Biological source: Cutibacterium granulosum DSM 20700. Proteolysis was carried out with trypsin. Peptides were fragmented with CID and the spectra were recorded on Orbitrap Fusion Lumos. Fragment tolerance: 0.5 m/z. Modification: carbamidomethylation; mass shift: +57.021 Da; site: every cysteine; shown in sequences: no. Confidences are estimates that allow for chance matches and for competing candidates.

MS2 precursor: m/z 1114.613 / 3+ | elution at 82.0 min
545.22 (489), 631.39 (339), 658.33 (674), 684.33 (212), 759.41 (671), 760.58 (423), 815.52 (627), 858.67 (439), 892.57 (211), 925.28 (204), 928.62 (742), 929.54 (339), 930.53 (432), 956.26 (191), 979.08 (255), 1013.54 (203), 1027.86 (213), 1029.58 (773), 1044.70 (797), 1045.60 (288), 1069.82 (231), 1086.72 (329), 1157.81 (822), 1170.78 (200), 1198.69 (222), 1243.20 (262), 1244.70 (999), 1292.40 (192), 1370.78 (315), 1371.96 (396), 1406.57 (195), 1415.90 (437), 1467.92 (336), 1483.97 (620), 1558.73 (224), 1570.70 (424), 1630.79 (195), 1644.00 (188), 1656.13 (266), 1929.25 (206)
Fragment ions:
- y5, 545.22
- b6, 631.39
- y6, 658.33
- b7-H2O, 684.33
- y7, 759.41
- y7 isotope, 760.58
- b8, 815.52
- y8, 858.67
- b9, 928.62
- b10, 1029.58
- y10, 1044.70
- y10 isotope, 1045.60
- b11, 1086.72
- y11, 1157.81
- y12, 1244.70
- b26 2+, 1292.40
- b14, 1370.78
- b15, 1483.97
Best candidate: AM(ox)LADIAILTGGQVISEEVGLSLDAVTLDLLGK, 0.99
Modified residues: oxidation on M2; Intensity explained: 63%; Bond coverage: 14 of 32; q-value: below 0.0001; Observed mass: 3340.817 Da